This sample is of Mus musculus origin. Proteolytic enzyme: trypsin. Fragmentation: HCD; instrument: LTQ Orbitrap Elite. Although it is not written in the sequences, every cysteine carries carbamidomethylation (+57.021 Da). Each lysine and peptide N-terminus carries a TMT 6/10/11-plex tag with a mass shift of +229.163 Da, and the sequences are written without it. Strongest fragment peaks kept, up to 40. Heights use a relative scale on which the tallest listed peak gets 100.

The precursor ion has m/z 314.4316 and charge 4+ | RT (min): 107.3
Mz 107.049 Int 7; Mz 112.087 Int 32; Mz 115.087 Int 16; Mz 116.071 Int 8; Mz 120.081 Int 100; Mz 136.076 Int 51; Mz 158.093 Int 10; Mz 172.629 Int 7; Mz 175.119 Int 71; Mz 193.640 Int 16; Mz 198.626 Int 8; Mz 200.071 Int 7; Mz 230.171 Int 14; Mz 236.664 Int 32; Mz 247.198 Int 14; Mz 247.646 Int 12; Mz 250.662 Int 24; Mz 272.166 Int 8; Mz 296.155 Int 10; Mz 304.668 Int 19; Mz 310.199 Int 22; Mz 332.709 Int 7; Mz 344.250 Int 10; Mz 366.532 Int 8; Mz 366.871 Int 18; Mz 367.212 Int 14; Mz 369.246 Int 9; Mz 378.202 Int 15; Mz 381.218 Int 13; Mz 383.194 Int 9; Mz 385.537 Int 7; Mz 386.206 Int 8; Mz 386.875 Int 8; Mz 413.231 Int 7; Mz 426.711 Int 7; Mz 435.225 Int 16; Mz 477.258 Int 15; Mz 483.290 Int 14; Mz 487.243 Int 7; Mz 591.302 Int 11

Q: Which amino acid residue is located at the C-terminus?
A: Arginine (R).

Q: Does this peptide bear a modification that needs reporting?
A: Nope.

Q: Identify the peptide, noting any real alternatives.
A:
#1 RNFNYRR 0.99

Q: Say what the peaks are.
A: 175.12 y1, 247.65 y3 2+, 304.67 y4 2+, 378.20 y5 2+, 435.23 y6 2+, 193.64 b1 2+, 250.66 b2 2+, 381.22 b4 2+, 158.09 y1-NH3, 477.26 y3-NH3, 591.30 y4-NH3, 296.16 y4-NH3 2+, 426.71 y6-NH3 2+, 483.29 b2-NH3, 112.09 imm R-NH3, 120.08 imm F, 136.08 imm Y, 230.17 whole tag

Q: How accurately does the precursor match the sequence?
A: The error is +2.3 ppm, given a calculated m/z of 314.4309.

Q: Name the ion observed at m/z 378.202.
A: Ion y5 2+ is the peak at m/z 378.202: the last 5 residues (FNYRR), charge 2+.